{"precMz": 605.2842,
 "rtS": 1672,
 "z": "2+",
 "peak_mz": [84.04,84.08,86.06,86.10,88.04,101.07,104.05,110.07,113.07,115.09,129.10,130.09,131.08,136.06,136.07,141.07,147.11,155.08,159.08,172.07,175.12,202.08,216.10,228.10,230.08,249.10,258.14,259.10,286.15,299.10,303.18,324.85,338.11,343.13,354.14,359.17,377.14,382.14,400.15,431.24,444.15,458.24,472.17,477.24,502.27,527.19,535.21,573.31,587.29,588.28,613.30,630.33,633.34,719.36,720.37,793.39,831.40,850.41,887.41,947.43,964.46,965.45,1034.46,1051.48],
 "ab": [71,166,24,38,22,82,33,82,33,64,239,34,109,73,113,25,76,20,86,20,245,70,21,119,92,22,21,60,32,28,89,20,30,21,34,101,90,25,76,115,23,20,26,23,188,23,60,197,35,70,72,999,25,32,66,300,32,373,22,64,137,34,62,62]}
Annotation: immonium Q-17 84.04; immonium Q 101.07; a(2) 131.08; immonium Y 136.07; b(2)-18 141.07; b(2) 159.08; internal NG 172.07; y(1) 175.12; internal SN 202.08; b(3)-18 228.10; internal SNG 259.10; y(2)-17 286.15; y(2) 303.18; b(4)-17 343.13; b(5)-17 400.15; y(3) 431.24; y(4) 502.27; y(5) 573.31; y(6)-17 613.30; y(6) 630.33; y(7) 793.39; y(8) 850.41; y(9)-17 947.43; y(9) 964.46; y(10)-17 1034.46; y(10) 1051.48
Candidate: GTSNGYGAAQQR [0.99]
Theoretical neutral mass: 1208.5534 Da; Precursor error: +0.4 ppm; Cleavages seen: 10 of 11; Observed mass: 1208.554 Da; Stretches of unproven order: G1-T2

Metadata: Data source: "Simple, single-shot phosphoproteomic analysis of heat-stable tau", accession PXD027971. The study's record names Macaca mulatta and Rattus norvegicus. Experimental condition: material: dorsolateral prefrontal cortex; time: 25.3 years of age; age group: aged; extract: heat-stable fraction, total lysate (unenriched). Proteolysis: trypsin. Instrument for these spectra: Q Exactive.